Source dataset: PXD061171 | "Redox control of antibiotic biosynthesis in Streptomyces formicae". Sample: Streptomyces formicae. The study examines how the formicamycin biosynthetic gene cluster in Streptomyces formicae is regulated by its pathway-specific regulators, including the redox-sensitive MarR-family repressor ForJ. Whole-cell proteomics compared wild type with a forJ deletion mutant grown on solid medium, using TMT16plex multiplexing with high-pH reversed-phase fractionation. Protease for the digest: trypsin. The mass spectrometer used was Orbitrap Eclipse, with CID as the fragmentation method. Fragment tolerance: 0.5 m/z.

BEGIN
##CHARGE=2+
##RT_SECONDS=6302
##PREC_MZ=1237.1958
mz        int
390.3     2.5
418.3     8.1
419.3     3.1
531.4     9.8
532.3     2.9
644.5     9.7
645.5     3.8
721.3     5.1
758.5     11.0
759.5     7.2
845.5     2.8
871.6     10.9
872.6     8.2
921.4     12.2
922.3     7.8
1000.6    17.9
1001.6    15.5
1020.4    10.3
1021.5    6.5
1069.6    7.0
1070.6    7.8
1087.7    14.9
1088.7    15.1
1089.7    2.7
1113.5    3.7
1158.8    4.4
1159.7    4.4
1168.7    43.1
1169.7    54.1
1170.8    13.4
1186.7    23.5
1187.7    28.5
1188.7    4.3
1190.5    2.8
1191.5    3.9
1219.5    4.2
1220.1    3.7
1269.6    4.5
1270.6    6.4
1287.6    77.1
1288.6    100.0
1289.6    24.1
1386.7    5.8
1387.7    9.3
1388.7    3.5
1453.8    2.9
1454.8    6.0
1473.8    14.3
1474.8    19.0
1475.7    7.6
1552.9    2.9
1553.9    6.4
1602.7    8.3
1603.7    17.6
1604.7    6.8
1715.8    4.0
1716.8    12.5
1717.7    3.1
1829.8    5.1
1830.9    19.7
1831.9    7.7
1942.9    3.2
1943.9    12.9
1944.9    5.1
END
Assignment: [TMTpro]-LLLNLESVPGIVSLSGSEADR (confidence 99%)
Modified residues: a TMTpro tag on the N-terminus | Monoisotopic mass: 2472.3760 Da | Error: +0.4 ppm | Explained intensity: 54% | Source protein: Bacterial transcriptional activator domain-containing protein (KY5_4695, A0A291QE28) | Location: 544-564 | Taxon: Streptomyces formicae
What each peak is: 390.3 a1; 418.3 b1; 419.3 b1 M+1; 531.4 b2; 532.3 b2 M+1; 644.5 b3; 645.5 b3 M+1; 721.3 y7; 758.5 b4; 871.6 b5; 921.4 y9; 922.3 y9 M+1; 1000.6 b6; 1020.4 y10; 1021.5 y10 M+1; 1069.6 b7-H2O; 1070.6 b7-NH3; 1087.7 b7; 1158.8 a8; 1168.7 b8-H2O; 1169.7 b8-NH3; 1170.8 b8-NH3 M+1; 1186.7 b8; 1190.5 y12; 1269.6 y13-H2O; 1270.6 y13-NH3; 1287.6 y13; 1386.7 y14; 1453.8 b11; 1473.8 y15; 1552.9 b12; 1602.7 y16; 1715.8 y17; 1829.8 y18; 1942.9 y19